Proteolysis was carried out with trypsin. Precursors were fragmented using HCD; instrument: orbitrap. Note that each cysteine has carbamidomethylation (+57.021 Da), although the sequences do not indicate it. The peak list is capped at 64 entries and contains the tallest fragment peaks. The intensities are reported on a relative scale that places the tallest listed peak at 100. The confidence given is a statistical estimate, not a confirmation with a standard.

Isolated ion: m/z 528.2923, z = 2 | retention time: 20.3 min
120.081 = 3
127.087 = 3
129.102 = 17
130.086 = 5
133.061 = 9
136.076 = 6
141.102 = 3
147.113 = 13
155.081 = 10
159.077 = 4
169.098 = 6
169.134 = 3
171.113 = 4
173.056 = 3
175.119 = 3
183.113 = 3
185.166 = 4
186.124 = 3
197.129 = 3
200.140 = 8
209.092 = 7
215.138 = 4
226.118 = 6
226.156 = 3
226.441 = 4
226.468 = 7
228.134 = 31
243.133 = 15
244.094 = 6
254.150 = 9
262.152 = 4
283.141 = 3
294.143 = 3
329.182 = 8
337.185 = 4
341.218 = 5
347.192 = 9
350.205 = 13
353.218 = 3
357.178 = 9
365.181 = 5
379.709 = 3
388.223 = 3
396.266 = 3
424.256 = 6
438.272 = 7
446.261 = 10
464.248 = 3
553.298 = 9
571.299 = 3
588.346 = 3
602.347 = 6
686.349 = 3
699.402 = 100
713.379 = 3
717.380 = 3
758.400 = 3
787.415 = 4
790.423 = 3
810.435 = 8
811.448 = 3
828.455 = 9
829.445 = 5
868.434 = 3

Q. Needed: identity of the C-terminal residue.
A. K = lysine.

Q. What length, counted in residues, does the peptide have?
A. Peptide length = 11 residues.

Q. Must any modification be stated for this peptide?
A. No, none to report.

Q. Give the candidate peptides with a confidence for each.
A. GGLEPGVVAEK
Conf.: 99%

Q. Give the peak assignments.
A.
int. PG-CO	127.087
y1-H2O	129.102
y1-NH3	130.086
y1	147.113
int. PG	155.081
int. GL	171.113
a3	200.140
int. LE-CO	215.138
b3	228.134
int. LE	243.133
int. PGV	254.150
y3-H2O	329.182
y3	347.192
y7²⁺	350.205
int. PGVV	353.218
b4	357.178
int. PGVVA	424.256
y4	446.261
int. PGVVAE	553.298
y6	602.347
y7	699.402
y8-H2O	810.435

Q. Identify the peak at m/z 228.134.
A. m/z 228.134, ion b3, the first 3 residues (GGL), charge 1+.